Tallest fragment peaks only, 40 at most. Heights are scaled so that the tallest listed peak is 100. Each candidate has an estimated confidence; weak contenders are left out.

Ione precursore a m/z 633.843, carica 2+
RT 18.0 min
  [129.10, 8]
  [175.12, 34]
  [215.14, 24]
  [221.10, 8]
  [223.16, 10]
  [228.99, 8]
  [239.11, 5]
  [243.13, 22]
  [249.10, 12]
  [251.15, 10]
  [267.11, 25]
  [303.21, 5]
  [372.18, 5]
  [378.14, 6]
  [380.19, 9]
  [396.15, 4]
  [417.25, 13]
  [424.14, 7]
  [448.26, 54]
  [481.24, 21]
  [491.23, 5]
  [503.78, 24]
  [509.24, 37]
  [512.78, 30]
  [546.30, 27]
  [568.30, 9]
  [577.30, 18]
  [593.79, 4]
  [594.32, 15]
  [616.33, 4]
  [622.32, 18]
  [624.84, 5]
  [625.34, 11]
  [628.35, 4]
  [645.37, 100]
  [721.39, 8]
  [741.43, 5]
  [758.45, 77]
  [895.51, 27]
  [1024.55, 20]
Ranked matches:
1. IEEHLKLDNR 0.99
Modified residues: none; Calculated mass: 1265.6728 Da; Share of listed intensity explained: 87%; Bond coverage: 6 of 9; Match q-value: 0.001; Order not shown by the fragments: K6-N9
Annotation: 175.12 -> y1, 215.14 -> a2, 223.16 -> int HL-CO, 239.11 -> int EH-CO, 243.13 -> b2, 249.10 -> int EH-H2O, 251.15 -> int HL, 267.11 -> int EH, 372.18 -> b3, 378.14 -> int EEH-H2O, 380.19 -> int EHL, 396.15 -> int EEH, 448.26 -> y7 2+, 481.24 -> a4, 491.23 -> b4-H2O, 503.78 -> y8-H2O 2+, 509.24 -> b4, 512.78 -> y8 2+, 568.30 -> y9-H2O 2+, 577.30 -> y9 2+, 594.32 -> a5, 622.32 -> b5, 624.84 -> precursor-H2O 2+, 625.34 -> precursor-NH3 2+, 628.35 -> y5-NH3, 645.37 -> y5, 741.43 -> y6-NH3, 758.45 -> y6, 895.51 -> y7, 1024.55 -> y8

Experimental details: Sample conditions: organism: Metallosphaera javensis and Candidatus Micrarchaeota ARM-1; material: whole cells; treatment: co-culture with symbiont ARM-1. Peptides were produced with trypsin as the protease. The instrument was Orbitrap Exploris 480, and the fragmentation method was HCD.